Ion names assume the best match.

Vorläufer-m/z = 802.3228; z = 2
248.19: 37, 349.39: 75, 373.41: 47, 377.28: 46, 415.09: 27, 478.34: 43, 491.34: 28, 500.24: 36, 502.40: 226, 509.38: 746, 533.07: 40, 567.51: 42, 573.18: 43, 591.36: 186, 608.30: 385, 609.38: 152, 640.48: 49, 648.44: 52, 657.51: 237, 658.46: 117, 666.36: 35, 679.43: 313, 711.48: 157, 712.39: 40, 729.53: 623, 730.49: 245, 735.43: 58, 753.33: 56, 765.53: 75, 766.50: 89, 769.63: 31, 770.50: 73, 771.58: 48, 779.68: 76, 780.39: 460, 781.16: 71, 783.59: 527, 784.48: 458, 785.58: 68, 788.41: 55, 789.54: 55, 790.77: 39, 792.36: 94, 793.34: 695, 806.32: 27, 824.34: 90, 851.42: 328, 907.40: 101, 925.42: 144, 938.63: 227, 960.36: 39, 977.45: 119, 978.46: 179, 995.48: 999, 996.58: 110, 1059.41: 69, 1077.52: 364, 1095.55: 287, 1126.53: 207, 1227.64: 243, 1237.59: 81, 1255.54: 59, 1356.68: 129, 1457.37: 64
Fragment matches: 995.48 (y10+) | 509.38 (y4+) | 793.34 (prec-H2O++) | 780.39 (y7+) | 608.30 (y5+) | 1077.52 (b11-H2O+) | 851.42 (y8+) | 679.43 (y6+) | 1095.55 (b11+) | 1227.64 (y12+) | 938.63 (y9+) | 1126.53 (y11+) | 591.36 (b5-H2O+ or y5-NH3+) | 978.46 (b10-H2O+ or y10-NH3+) | 925.42 (b9+) | 1356.68 (y13+) | 977.45 (y10-H2O+) | 907.40 (b9-H2O+) | 824.34 (b8+) | 1237.59 (b12-H2O+) | 1255.54 (b12+) | 735.43 (b7-H2O+) | 753.33 (b7+) | 648.44 (b6-H2O+) | 377.28 (b3+) | 478.34 (b4+) | 248.19 (b2+) | 666.36 (b6+) | 491.34 (y4-H2O+) | 806.32 (b8-H2O+)
Sequence: SC(+57.02)ETMGSATAVC(+57.02)SDK
P(correct): 0.99
Calculated monoisotopic mass: 1602.6324 Da; Mass error: -0.8 ppm; Explained intensity: 62%; Bonds covered: 11 of 14; From protein: Calcium-transporting ATPase 2 (PMC1, P38929); Organism: Saccharomyces cerevisiae; Stretches of unproven order: S1-C2, S13-K15

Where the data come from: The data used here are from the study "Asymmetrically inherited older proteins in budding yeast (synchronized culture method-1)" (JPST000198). organism=Saccharomyces cerevisiae. Recorded for this sample: material: mother cells; treatment: alpha-factor synchronization; time: one cell cycle after G1 release; fraction: fraction 3. Protein digestion was performed with trypsin. Mass spectrometer used: LTQ Orbitrap. Low-resolution MS/MS; allow 0.5 m/z on fragment masses.